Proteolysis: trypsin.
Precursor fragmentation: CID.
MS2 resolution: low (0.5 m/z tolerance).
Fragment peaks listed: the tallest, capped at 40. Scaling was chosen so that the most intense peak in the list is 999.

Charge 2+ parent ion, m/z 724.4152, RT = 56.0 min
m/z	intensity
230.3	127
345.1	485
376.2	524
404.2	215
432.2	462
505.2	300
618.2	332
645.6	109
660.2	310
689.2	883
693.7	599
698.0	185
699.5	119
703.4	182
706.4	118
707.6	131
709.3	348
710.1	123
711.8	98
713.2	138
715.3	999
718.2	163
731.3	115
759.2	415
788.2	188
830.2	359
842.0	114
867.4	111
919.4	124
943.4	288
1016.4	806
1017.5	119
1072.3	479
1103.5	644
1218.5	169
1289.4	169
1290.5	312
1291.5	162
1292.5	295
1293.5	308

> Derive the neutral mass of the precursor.
1446.816 Da, i.e. (m/z − 1.00728) × 2.

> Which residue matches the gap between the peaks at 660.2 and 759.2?
It works out to 99.0, which fits valine (V) (residue mass 99.1).

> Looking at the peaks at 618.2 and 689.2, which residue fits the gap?
The interval measures 71.0 and matches alanine (A), residue mass 71.0.

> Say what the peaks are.
376.2 = y1; 505.2 = y2; 618.2 = y3; 689.2 = y4; 788.2 = y5; 919.4 = y6; 1016.4 = y7; 1103.5 = y8; 345.1 = b1; 432.2 = b2; 660.2 = b4; 759.2 = b5; 830.2 = b6; 943.4 = b7; 1072.3 = b8; 404.2 = a2; 731.3 = a5; 715.3 = parent-H2O^2; 1017.5 = y7 iso1

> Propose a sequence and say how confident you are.
(tmt)-DSPMVALEK(tmt) (almost certain)

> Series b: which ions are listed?
b1, b2, b4, b5, b6, b7 and b8.

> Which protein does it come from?
Adenylate cyclase type 3 (Adcy3, Q8VHH7), residues 810 to 818.

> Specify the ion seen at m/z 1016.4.
m/z 1016.4: y7, the last 7 residues (PMVALEK), charge 1+.